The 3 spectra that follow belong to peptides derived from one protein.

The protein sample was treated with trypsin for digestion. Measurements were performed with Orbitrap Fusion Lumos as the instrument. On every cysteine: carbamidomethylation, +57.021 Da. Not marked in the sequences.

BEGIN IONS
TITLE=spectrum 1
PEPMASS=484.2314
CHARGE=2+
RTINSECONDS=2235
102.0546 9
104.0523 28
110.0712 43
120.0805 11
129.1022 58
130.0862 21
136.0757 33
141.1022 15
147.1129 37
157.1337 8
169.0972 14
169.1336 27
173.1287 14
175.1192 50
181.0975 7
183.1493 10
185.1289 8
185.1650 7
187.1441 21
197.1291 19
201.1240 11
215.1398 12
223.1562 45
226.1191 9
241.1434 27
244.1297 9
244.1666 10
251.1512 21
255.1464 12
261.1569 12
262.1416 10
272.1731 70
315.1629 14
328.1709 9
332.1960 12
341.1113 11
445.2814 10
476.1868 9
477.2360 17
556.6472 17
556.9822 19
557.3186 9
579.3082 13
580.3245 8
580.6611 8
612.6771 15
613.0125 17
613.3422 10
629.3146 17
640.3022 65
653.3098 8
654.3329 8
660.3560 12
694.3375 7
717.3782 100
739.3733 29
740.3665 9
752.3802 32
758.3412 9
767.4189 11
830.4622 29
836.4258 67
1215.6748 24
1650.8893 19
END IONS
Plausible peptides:
1) MPVYSQDK: 99%
Assigned peaks:
  104.0523 imm(M)
  129.1022 y(1)-H2O
  130.0862 y(1)-NH3
  136.0757 imm(Y)
  147.1129 y(1)
  244.1297 y(2)-H2O
  262.1416 y(2)
  328.1709 b(3)
  477.2360 y(4)
  640.3022 y(5)
  739.3733 y(6)
  836.4258 y(7)

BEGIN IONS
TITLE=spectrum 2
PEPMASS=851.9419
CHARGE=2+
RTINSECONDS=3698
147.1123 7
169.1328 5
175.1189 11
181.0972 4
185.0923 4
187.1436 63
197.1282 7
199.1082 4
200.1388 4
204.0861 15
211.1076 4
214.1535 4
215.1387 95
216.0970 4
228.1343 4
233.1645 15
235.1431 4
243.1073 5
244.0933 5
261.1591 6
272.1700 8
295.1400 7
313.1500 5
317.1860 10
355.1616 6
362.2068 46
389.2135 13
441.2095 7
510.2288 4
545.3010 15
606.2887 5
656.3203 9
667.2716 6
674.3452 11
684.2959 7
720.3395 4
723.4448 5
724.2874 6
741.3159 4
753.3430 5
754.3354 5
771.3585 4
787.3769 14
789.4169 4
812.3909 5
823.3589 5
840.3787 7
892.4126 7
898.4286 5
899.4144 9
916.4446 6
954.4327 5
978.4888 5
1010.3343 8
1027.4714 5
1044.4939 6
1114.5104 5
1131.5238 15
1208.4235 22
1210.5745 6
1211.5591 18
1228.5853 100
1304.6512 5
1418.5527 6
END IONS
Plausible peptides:
1) TIFIPSQQNEGVNQK: 99%
Assigned peaks:
  147.1123 y(1)
  185.0923 int. PS
  187.1436 a(2)
  197.1282 b(2)-H2O
  215.1387 b(2)
  216.0970 int. SQ
  233.1645 int. IF-CO
  243.1073 int. QN
  244.0933 int. NE
  261.1591 int. IF
  295.1400 int. PSQ-H2O
  313.1500 int. PSQ
  362.2068 b(3)
  389.2135 y(3)
  441.2095 int. PSQQ
  545.3010 y(5)
  606.2887 y(11)-NH3²⁺
  674.3452 y(6)
  684.2959 int. PSQQNE
  771.3585 y(7)-NH3
  898.4286 y(8)-H2O
  899.4144 y(8)-NH3
  916.4446 y(8)
  1027.4714 y(9)-NH3
  1044.4939 y(9)
  1114.5104 y(10)-NH3
  1131.5238 y(10)
  1210.5745 y(11)-H2O
  1211.5591 y(11)-NH3
  1228.5853 y(11)

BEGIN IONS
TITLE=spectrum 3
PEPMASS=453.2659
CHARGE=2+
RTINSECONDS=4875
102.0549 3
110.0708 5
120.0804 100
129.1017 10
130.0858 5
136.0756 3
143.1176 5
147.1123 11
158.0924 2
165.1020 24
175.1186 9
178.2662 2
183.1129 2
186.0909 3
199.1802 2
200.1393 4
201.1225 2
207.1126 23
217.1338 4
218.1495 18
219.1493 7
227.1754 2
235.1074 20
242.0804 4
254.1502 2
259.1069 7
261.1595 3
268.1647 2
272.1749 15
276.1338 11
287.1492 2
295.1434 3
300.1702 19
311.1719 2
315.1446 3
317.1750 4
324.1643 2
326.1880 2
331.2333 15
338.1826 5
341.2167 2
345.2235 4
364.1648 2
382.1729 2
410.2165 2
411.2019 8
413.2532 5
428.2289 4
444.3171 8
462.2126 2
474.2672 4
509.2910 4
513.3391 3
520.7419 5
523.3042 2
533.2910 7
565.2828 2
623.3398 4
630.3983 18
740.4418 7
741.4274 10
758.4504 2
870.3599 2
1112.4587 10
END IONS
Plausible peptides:
1) FQWLIAK: 99%
Assigned peaks:
  120.0804 imm(F)
  129.1017 y(1)-H2O
  130.0858 y(1)-NH3
  147.1123 y(1)
  199.1802 int. LI-CO
  200.1393 y(2)-H2O
  201.1225 y(2)-NH3
  218.1495 y(2)
  227.1754 int. LI
  259.1069 b(2)-NH3
  272.1749 int. WL-CO
  276.1338 b(2)
  287.1492 int. QW-CO
  300.1702 int. WL
  315.1446 int. QW
  331.2333 y(3)
  413.2532 int. WLI
  428.2289 int. QWL
  444.3171 y(4)
  462.2126 b(3)
  630.3983 y(5)
  741.4274 y(6)-NH3
  758.4504 y(6)

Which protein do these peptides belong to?
B30.2/SPRY domain-containing protein (g.28155, A0A1B6ES13, Cuerna arida).

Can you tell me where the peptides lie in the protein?
TIFIPSQQNEGVNQK (42-56), MPVYSQDK (885-892), FQWLIAK (961-967).

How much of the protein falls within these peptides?
The peptides cover 30 of the 1266 residues, i.e. 2%.